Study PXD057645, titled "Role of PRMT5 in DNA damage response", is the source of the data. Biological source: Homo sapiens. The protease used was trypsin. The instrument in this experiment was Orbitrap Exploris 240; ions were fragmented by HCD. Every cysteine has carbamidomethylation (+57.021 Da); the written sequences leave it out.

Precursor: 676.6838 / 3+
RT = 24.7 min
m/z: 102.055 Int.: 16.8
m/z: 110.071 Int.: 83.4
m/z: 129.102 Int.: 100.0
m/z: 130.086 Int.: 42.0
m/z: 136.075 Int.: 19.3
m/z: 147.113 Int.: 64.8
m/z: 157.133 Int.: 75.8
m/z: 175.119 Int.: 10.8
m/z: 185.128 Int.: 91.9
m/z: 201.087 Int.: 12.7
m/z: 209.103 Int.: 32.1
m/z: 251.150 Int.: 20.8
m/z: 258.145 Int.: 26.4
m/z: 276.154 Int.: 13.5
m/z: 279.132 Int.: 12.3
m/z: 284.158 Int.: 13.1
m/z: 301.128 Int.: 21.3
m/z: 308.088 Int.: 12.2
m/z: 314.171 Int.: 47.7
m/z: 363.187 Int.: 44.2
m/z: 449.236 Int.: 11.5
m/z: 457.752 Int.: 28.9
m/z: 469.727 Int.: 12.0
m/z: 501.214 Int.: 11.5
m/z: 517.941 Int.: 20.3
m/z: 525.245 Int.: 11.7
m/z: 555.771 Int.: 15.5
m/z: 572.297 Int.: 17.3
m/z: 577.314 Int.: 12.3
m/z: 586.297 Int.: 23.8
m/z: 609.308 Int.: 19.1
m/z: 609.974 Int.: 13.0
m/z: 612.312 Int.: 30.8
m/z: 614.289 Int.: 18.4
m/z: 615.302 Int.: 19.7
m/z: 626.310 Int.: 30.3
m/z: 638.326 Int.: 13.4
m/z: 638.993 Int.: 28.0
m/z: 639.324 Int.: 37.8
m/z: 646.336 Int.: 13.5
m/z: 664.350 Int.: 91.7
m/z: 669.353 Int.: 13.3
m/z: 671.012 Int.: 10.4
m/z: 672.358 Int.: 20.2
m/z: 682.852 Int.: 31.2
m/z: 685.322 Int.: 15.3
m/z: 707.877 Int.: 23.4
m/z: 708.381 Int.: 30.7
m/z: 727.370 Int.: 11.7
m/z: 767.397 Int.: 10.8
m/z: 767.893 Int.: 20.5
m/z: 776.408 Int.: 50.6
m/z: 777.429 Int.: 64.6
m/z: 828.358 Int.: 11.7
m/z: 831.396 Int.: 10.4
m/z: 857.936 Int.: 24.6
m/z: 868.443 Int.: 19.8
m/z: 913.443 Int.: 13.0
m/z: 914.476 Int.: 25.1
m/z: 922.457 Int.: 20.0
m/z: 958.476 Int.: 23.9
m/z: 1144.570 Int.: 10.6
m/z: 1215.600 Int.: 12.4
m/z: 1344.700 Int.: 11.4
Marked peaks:
| m/z | ion |
|---|---|
| 129.10 | y1-H2O+ |
| 185.13 | b2+ |
| 664.35 | y6+ |
| 110.07 | imm(H) |
| 157.13 | a2+ |
| 147.11 | y1+ |
| 777.43 | y7+ |
| 776.41 | y14++ |
| 314.17 | b3+ |
| 363.19 | y3+ |
| 130.09 | y1-NH3+ |
| 209.10 | internal HA |
| 682.85 | b12++ |
| 708.38 | y13++ isotope |
| 626.31 | b11++ |
| 457.75 | y8++ |
| 258.15 | y2-H2O+ |
| 857.94 | y15++ |
| 586.30 | a5+ |
| 707.88 | y13++ |
| 301.13 | internal YH |
| 251.15 | internal HL |
| 767.89 | b14-H2O++ |
| 672.36 | y12++ |
| 922.46 | y16++ |
| 868.44 | b16-NH3++ |
| 136.08 | imm(Y) |
| 614.29 | b5+ |
| 572.30 | y15+++ |
| 102.06 | imm(E) |
| 685.32 | b6+ |
| 276.15 | y2+ |
| 646.34 | y6-H2O+ |
| 913.44 | y16-H2O++ |
| 201.09 | internal AE |
| 1215.60 | y11+ |
| 577.31 | y5+ |
| 449.24 | y8-NH3++ |
| 767.40 | y14-H2O++ |
| 1144.57 | y10+ |
| 671.01 | precursor-NH3+++ |
Call: LAEYHAKATEHLSTLSEK [almost certain]
Modifications: none
Elemental formula: C89H142N24O30
Calculated mass: 2027.0324 Da
Matched intensity: 78%
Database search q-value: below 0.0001
Protein: Apolipoprotein A-I (APOA1, P02647)
Location: 213-230
Organism: Homo sapiens
Precursor neutral mass: 2027.030 Da
Order not shown by the fragments: L1-A2, T9-E10, T14-L15